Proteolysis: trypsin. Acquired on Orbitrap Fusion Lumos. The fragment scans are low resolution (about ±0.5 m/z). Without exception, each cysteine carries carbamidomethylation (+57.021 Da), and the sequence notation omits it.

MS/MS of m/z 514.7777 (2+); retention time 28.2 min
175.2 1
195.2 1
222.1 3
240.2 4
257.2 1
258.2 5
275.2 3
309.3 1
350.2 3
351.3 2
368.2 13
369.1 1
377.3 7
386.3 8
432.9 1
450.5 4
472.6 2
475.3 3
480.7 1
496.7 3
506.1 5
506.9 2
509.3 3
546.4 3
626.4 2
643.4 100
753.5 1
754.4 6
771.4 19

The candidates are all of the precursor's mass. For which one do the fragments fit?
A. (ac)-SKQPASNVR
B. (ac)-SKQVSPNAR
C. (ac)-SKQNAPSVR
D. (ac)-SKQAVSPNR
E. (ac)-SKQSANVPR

Choice A ((ac)-SKQPASNVR). The number of matched b and y ions is 8 for A, 6 for B, 6 for C, 6 for D and 6 for E.

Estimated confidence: confident
Ion assignments: y1 175.2 | b2-H2O 240.2 | b2 258.2 | b3-H2O 368.2 | y7-H2O 2+ 377.3 | b3 386.3 | y8 2+ 450.5 | y4 475.3 | y5 546.4 | y6-NH3 626.4 | y6 643.4 | y7-NH3 754.4 | y7 771.4